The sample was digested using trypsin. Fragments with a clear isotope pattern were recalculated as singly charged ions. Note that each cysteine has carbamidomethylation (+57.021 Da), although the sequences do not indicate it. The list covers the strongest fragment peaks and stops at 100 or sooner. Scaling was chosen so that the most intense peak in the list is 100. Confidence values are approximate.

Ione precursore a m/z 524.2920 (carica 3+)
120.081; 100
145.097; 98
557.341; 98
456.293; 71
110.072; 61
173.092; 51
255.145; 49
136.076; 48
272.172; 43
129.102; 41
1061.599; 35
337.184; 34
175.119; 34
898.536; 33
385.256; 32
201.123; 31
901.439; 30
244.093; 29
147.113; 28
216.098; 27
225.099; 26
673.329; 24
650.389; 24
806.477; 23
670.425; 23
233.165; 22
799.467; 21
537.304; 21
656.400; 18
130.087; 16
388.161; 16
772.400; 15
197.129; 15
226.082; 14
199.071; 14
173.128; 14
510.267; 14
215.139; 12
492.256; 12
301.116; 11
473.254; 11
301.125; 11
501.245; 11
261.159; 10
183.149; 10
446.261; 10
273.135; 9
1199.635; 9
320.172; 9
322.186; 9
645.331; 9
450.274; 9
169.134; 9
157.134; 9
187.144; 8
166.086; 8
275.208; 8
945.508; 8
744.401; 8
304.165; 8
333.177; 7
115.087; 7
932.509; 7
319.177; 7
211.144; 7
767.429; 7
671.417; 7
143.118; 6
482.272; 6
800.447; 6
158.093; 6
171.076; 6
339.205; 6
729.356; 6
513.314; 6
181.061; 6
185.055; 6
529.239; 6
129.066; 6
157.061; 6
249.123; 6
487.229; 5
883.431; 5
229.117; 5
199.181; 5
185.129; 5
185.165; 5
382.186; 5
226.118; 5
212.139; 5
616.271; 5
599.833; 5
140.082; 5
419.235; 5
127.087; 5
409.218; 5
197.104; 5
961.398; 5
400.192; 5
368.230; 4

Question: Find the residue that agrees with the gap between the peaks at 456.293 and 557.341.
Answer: The peaks are 101.048 apart, matching threonine (T) with residue mass 101.048.

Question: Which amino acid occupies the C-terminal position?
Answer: R (arginine).

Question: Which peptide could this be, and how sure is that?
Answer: TALSHYVEITALPR - 0.99

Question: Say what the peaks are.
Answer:
* 110.072 = Imm-H
* 136.076 = Imm-Y
* 145.097 = a2
* 157.134 = int. AL-CO
* 158.093 = y1-NH3
* 173.092 = b2
* 173.128 = int. LS-CO
* 175.119 = y1
* 183.149 = int. LP-CO
* 185.129 = int. AL
* 187.144 = int. IT-CO
* 197.104 = int. SH-CO
* 197.129 = int. IT-H2O
* 201.123 = int. LS
* 211.144 = int. LP
* 215.139 = int. IT
* 225.099 = int. SH
* 229.117 = int. VE
* 255.145 = y2-NH3
* 272.172 = y2
* 368.230 = y3-NH3
* 385.256 = y3
* 388.161 = int. SHY
* 409.218 = int. ALSH
* 456.293 = y4
* 482.272 = a5
* 487.229 = int. SHYV
* 492.256 = b5-H2O
* 501.245 = int. LSHY
* 510.267 = b5
* 529.239 = int. HYVE
* 557.341 = y5
* 599.833 = y10^2
* 670.425 = y6
* 673.329 = b6
* 744.401 = a7
* 772.400 = b7
* 799.467 = y7
* 883.431 = b8-H2O
* 898.536 = y8
* 901.439 = b8
* 1061.599 = y9

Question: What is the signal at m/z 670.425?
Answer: m/z 670.425 is assigned as y6, that is, the last 6 residues (ITALPR), charge 1+.

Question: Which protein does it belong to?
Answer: NADPH--cytochrome P450 reductase (LOC118266656, A0A9R0EID6, Spodoptera frugiperda), residues 382 to 395; it is shared, with other genes numbering 2.